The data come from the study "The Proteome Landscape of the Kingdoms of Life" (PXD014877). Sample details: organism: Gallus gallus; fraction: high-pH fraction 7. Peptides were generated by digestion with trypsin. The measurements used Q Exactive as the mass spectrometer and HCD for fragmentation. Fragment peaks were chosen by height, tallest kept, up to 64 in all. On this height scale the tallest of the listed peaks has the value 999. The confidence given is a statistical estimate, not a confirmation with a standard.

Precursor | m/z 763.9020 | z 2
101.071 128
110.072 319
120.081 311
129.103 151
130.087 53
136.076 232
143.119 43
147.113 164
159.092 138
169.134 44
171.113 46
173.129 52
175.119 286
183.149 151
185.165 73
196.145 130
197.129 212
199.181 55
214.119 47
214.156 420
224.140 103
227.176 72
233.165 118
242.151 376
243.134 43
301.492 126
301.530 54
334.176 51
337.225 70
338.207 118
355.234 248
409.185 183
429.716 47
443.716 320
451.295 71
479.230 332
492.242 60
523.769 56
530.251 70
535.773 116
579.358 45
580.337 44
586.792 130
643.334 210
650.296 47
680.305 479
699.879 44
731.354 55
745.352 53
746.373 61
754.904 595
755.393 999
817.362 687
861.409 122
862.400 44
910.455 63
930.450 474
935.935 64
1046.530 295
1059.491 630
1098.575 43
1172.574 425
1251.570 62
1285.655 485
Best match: QILIELHGMTSER [secure, 99%]
Elemental formula: C65H111N19O21S; Monoisotopic mass: 1525.7923 Da; Error: -1.8 ppm; Bond coverage: 9 of 12; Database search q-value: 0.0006; Neutral mass: 1525.789 Da; Order not shown by the fragments: G8-M9, T10-E12
Peaks accounted for:
101.071 128 a1
110.072 319 H immonium
120.081 311 ?
129.103 151 ?
130.087 53 ?
136.076 232 ?
143.119 43 ?
147.113 164 ?
159.092 138 ?
169.134 44 ?
171.113 46 ?
173.129 52 ?
175.119 286 y1
183.149 151 ?
185.165 73 ?
196.145 130 ?
197.129 212 ?
199.181 55 int. IL-CO
214.119 47 ?
214.156 420 a2
224.140 103 b2-H2O
227.176 72 int. IL
233.165 118 ?
242.151 376 b2
243.134 43 int. IE
301.492 126 ?
301.530 54 ?
334.176 51 ?
337.225 70 b3-H2O
338.207 118 b3-NH3
355.234 248 b3
409.185 183 y7(2+)
429.716 47 ?
443.716 320 ?
451.295 71 b4-NH3
479.230 332 ?
492.242 60 y4
523.769 56 ?
530.251 70 y9(2+)
535.773 116 ?
579.358 45 ?
580.337 44 b5-NH3
586.792 130 y10(2+)
643.334 210 y11(2+)
650.296 47 ?
680.305 479 y6
699.879 44 y12(2+)
731.354 55 ?
745.352 53 ?
746.373 61 ?
754.904 595 precursor-H2O(2+)
755.393 999 precursor-NH3(2+)
817.362 687 y7
861.409 122 ?
862.400 44 ?
910.455 63 ?
930.450 474 y8
935.935 64 ?
1046.530 295 ?
1059.491 630 y9
1098.575 43 ?
1172.574 425 y10
1251.570 62 ?
1285.655 485 y11